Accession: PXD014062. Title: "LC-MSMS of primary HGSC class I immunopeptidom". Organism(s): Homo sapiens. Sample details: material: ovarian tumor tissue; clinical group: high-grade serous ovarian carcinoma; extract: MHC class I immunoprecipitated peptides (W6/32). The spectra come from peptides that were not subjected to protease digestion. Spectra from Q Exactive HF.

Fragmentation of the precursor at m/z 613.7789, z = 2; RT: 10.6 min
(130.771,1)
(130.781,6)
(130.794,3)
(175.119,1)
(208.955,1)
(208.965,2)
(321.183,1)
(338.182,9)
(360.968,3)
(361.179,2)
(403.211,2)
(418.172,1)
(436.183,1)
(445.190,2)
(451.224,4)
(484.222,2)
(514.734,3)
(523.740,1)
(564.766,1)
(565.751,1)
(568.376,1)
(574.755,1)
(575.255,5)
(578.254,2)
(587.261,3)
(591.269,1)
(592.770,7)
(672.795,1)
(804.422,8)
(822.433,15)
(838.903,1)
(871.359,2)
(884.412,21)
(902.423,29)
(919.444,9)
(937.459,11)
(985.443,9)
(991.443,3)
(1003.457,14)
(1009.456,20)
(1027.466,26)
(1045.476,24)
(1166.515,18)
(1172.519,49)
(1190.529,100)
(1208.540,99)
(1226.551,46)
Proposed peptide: SSDDRRGDRY (prob. 90%)
Mods: none
Formula: C47H75N19O20
Protein match: RNA-binding protein 5 (RBM5, P52756)
Precursor neutral mass: 1225.543 Da
Residues whose order the peaks leave open: S1-D3, R5-D8
Ions assigned: 338.182 y2, 436.183 y3-NH3, 445.190 b8++, 514.734 b9-NH3++, 804.422 y6-H2O, 822.433 y6, 871.359 b8-H2O, 919.444 y7-H2O, 937.459 y7, 1027.466 b9-H2O, 1045.476 b9, 1226.551 precursor